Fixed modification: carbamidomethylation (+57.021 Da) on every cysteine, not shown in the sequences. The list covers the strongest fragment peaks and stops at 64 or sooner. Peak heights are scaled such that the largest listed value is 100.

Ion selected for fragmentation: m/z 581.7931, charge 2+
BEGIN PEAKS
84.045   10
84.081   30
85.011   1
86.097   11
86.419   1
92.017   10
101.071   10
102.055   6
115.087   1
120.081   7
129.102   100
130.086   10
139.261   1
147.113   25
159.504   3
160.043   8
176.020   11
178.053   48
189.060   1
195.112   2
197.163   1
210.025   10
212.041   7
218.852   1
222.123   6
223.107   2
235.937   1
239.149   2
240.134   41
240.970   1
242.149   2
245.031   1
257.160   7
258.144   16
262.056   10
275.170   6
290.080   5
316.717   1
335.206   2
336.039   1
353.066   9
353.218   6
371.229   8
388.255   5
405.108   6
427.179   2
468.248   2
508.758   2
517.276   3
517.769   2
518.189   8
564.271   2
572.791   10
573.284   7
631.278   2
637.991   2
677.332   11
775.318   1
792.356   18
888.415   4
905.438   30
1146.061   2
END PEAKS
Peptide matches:
- EKLDCELQK, probability 99%
Modified residues: only the fixed ones
Precursor error: +1.4 ppm
Intensity explained: 70%
Bond coverage: 7 of 8
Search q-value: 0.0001
Protein: Calsyntenin-1 (CLSTN1, O94985)
Position in protein: 114-122
Taxon: Homo sapiens
Residues whose order the peaks leave open: C5-E6
Fragment assignments: 147.11 = y1; 275.17 = y2; 388.26 = y3; 677.33 = y5; 792.36 = y6; 905.44 = y7; 517.28 = y8^2; 258.14 = b2; 371.23 = b3; 888.42 = b7; 129.10 = y1-H2O; 130.09 = y1-NH3; 257.16 = y2-H2O; 508.76 = y8-NH3^2; 240.13 = b2-H2O; 353.22 = b3-H2O; 468.25 = b4-H2O; 102.06 = a1; 572.79 = precursor-H2O^2; 573.28 = precursor-NH3^2; 405.11 = internal DCE; 518.19 = internal LDCE; 84.05 = Imm-E-H2O; 84.08 = Imm-K-NH3; 86.10 = Imm-L/I; 101.07 = Imm-Q

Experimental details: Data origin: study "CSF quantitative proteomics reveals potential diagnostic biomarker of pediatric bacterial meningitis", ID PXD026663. The sample was prepared from Homo sapiens. The sample: material: cerebrospinal fluid. The sample was digested using trypsin. Measured on Q Exactive. Note that fragments of known charge are reported as if singly charged.